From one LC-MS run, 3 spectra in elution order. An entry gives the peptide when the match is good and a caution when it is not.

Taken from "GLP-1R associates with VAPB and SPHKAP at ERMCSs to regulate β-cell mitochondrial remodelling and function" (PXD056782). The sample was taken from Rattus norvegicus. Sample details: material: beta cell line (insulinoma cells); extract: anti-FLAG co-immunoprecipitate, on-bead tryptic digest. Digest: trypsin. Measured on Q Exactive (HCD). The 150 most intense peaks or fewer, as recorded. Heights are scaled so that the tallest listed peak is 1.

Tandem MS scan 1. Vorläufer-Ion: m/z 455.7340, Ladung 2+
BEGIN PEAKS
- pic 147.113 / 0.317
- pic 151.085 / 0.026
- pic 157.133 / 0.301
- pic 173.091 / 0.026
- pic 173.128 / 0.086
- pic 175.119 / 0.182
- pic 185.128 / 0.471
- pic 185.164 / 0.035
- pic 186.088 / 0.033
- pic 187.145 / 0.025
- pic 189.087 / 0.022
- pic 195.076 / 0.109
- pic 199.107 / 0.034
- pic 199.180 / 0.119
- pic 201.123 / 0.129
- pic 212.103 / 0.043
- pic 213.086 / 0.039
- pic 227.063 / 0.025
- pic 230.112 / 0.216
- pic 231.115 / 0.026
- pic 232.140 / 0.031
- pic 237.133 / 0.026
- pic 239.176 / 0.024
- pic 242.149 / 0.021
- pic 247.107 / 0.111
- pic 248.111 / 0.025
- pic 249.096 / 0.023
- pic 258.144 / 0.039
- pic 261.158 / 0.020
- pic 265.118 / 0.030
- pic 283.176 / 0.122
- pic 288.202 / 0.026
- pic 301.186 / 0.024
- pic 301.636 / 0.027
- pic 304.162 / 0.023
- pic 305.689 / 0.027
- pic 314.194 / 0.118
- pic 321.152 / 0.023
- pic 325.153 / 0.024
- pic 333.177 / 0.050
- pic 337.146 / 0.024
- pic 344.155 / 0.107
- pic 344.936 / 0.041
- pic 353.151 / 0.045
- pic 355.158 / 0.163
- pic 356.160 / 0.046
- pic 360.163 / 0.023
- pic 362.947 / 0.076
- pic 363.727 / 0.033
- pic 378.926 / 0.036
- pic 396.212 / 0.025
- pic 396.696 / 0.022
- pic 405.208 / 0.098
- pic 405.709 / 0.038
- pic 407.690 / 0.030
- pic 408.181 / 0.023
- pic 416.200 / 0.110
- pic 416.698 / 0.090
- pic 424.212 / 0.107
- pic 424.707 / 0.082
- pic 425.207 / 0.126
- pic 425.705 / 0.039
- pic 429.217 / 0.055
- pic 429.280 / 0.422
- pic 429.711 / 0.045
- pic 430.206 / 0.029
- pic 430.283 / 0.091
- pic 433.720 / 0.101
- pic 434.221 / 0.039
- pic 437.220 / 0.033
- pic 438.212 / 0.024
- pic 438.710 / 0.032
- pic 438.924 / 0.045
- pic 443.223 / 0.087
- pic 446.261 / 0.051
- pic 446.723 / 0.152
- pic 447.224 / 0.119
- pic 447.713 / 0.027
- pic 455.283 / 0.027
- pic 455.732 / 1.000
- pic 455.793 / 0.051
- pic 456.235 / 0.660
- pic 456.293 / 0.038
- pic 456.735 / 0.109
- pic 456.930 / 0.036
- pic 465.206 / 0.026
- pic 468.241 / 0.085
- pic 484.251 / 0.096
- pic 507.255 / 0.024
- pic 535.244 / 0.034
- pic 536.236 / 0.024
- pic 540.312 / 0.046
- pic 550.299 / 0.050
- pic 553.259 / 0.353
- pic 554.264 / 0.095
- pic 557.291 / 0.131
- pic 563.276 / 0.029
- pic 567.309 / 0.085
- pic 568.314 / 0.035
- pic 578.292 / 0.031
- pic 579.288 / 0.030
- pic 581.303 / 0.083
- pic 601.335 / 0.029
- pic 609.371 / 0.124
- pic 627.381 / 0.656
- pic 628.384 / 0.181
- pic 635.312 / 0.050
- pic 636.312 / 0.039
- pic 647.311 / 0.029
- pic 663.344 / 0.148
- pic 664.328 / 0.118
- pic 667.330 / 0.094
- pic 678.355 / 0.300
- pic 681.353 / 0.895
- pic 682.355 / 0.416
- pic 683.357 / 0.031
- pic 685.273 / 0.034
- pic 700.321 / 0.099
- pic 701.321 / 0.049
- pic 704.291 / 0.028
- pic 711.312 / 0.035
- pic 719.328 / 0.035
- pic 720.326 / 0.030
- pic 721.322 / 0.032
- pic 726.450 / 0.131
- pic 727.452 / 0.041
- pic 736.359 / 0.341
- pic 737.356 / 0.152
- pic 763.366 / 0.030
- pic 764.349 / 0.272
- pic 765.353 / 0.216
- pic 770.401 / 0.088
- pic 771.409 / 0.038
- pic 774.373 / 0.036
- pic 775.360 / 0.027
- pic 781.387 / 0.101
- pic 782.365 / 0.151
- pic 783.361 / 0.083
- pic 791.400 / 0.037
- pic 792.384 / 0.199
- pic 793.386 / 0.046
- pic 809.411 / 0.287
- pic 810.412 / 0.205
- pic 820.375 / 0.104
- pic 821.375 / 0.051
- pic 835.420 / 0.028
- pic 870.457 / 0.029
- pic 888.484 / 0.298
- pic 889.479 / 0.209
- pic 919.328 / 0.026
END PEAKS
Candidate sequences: no confident match

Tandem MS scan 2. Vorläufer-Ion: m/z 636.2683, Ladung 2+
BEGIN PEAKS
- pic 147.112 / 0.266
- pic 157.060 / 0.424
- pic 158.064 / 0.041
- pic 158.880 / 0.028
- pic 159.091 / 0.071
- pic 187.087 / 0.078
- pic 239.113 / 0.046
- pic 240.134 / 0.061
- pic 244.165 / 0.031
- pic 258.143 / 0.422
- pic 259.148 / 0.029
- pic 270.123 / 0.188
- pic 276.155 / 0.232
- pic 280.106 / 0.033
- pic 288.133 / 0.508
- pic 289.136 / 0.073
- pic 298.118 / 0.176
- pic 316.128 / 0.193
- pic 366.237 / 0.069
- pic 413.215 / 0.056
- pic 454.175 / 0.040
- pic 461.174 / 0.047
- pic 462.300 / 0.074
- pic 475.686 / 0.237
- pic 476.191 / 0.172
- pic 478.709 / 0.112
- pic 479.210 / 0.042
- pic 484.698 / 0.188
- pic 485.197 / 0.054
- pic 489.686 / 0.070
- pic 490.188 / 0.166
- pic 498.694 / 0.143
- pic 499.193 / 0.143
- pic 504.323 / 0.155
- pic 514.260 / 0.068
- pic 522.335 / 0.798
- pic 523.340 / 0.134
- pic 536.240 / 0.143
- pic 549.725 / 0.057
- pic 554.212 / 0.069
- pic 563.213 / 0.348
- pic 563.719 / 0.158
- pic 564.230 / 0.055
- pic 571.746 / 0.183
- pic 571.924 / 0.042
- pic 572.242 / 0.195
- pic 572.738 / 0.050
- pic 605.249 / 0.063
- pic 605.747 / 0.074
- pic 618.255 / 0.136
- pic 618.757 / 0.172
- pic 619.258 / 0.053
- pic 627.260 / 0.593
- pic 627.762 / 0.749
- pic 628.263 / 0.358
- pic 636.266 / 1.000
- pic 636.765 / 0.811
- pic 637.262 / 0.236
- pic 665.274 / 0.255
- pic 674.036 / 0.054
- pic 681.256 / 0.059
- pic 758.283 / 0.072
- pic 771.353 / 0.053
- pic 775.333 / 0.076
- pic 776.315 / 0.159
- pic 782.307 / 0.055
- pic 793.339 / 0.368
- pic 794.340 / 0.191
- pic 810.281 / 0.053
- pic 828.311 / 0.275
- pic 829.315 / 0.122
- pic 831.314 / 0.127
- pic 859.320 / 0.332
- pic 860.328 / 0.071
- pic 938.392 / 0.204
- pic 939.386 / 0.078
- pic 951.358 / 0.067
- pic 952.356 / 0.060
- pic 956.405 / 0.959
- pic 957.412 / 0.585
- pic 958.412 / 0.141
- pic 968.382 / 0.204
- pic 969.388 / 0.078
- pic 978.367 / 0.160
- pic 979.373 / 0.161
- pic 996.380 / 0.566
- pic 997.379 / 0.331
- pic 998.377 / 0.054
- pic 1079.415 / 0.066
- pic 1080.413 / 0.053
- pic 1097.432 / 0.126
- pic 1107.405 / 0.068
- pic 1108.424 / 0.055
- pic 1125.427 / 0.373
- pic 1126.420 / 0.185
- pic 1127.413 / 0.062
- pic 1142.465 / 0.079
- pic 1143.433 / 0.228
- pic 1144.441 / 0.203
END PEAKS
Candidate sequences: {"EWYQETHEK + a sodium ion in place of a proton (+21.982 Da) (site open)": "90%"}
Species: Rattus norvegicus
Peak labels: y1 = 147.112, immonium W = 159.091, TH internal = 239.113, y2-H2O = 258.143, y2-H2O iso1 = 259.148, y2 = 276.155, a2 = 288.133, a2 iso1 = 289.136, b2-H2O = 298.118, b2 = 316.128, y3 = 413.215, y7++ = 478.709, y7++ iso1 = 479.210, b7-H2O++ = 489.686, b7++ = 498.694, b7++ iso1 = 499.193, y4 = 514.260, b8-H2O++ = 554.212, b8++ = 563.213, b8++ iso1 = 563.719, y8++ = 571.746, precursor-H2O++ = 627.260, precursor-NH3++ = 627.762, precursor-NH3++ iso1 = 628.263, precursor++ = 636.266, precursor++ iso1 = 636.765, precursor++ iso2 = 637.262, y6-H2O = 775.333, y6-NH3 = 776.315, y6 = 793.339, y6 iso1 = 794.340, b6 = 859.320, b6 iso1 = 860.328, y7-H2O = 938.392, y7 = 956.405, y7 iso1 = 957.412, y7 iso2 = 958.412, a7 = 968.382, a7 iso1 = 969.388, b7-H2O = 978.367, b7-H2O iso1 = 979.373, b7 = 996.380, b7 iso1 = 997.379, b7 iso2 = 998.377, a8 = 1097.432, b8-H2O = 1107.405, b8 = 1125.427

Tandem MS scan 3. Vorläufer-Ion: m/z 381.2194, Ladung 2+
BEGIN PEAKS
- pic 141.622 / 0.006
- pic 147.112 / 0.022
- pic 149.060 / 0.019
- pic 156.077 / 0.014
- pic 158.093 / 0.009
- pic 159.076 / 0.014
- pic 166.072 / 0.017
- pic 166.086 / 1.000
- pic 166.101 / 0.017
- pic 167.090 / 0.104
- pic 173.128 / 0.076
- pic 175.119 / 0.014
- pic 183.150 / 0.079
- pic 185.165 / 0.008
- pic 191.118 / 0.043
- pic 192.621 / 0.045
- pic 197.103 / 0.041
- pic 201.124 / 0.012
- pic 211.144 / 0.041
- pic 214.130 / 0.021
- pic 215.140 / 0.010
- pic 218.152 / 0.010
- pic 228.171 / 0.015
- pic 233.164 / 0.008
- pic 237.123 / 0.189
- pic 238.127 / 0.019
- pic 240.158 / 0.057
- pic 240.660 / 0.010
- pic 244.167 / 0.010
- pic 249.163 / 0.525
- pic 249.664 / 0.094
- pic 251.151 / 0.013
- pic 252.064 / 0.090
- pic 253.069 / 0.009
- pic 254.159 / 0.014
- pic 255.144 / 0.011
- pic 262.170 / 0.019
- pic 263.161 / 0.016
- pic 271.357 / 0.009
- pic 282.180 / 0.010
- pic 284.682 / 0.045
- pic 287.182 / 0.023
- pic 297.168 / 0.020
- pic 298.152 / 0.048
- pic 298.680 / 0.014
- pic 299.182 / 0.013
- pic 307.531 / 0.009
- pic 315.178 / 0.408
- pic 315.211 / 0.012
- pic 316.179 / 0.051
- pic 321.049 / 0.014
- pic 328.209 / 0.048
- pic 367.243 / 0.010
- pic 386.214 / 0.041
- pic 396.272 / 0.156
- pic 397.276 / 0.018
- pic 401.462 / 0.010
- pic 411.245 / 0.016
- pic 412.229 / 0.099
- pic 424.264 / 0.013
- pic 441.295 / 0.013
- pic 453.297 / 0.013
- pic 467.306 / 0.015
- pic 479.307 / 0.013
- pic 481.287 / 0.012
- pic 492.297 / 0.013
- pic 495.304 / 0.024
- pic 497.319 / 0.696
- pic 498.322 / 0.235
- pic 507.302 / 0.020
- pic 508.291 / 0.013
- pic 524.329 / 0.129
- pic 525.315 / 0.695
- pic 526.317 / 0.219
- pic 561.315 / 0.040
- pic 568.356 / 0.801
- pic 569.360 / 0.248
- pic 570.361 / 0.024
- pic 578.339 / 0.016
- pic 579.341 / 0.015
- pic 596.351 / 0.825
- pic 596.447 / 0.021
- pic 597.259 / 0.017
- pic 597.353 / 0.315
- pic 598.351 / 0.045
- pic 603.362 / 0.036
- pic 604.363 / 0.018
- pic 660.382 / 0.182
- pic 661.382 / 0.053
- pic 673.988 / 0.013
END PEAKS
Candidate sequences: {"TGRPIAF": "99%"}
Precursor mass error: +1.4 ppm
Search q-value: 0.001
Peak labels: b2 = 159.076, y1 = 166.086, y1 iso1 = 167.090, PI-CO internal = 183.150, PI internal = 211.144, GR internal = 214.130, y2 = 237.123, y2 iso1 = 238.127, b5-H2O++ = 254.159, b5++ = 263.161, PIA internal = 282.180, a3 = 287.182, b3-H2O = 297.168, b3-NH3 = 298.152, b6++ = 298.680, b3 = 315.178, b3 iso1 = 316.179, RPI internal = 367.243, b4 = 412.229, GRPI internal = 424.264, a5 = 497.319, a5 iso1 = 498.322, b5-H2O = 507.302, b5-NH3 = 508.291, b5 = 525.315, b5 iso1 = 526.317, a6 = 568.356, a6 iso1 = 569.360, a6 iso2 = 570.361, b6-H2O = 578.339, b6 = 596.351, b6 iso1 = 597.353, b6 iso2 = 598.351, y5 = 603.362, y5 iso1 = 604.363, y6 = 660.382, y6 iso1 = 661.382